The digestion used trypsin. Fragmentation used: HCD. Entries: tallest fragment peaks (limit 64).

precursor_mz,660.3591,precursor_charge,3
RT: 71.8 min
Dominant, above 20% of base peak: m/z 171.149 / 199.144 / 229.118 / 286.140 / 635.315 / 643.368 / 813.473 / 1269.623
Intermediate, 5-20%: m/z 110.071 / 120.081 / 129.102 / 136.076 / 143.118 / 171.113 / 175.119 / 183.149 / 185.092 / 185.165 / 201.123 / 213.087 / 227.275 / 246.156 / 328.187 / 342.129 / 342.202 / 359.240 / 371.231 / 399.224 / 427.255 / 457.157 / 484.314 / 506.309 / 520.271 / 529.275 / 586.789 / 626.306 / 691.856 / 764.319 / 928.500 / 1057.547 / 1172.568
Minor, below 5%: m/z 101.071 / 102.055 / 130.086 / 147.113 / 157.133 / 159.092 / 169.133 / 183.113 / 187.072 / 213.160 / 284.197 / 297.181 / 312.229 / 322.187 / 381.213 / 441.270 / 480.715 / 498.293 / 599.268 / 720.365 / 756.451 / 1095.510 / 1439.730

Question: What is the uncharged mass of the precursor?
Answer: It is 1978.055 Da, since (m/z − 1.00728) × 3 gives that value.

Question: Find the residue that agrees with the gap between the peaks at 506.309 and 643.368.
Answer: Difference 137.059, in line with histidine (H) (residue mass 137.059).

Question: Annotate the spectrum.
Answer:
y1 +R	175.12
y2 +A	246.16
y3 +L	359.24
y4 +F	506.31
y5 +H	643.37
y5²⁺	322.19
y6 +L	756.45
y7 +G	813.47
y8 +D	928.50
y9 +E	1057.55
y9²⁺	529.28
y10 +D	1172.57
y10²⁺	586.79
y11 +P	1269.62
y11²⁺	635.32
y12²⁺ +L	691.86
y13 +G	1439.73
y13²⁺	720.37
b2 +VV	199.14
b3 +L	312.23
b4 +D	427.26
y9-H2O²⁺	520.27
y11-H2O²⁺	626.31
a2	171.15
int(LG-CO)	143.12
int(LG)	171.11
int(PD-CO)	185.09
int(VL-CO)	185.17
int(LD-CO)	201.12
int(PD)	213.09
int(VL)	213.16
int(LD)	229.12
int(LGL)	284.20
int(DLG)	286.14
int(VLD)	328.19
int(PDE)	342.13
int(LDL)	342.20
int(LDLG)	399.22
int(VLDL)	441.27
int(PDED)	457.16
immonium E	102.06
immonium H	110.07
immonium F	120.08

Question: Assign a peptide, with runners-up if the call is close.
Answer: VVLDLGLPDEDGLHFLAR
ID confidence: 0.99

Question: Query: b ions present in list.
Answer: b2, b3 and b4.

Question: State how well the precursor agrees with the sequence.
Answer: Compared with the calculated m/z (660.3581), the error amounts to +1.6 ppm.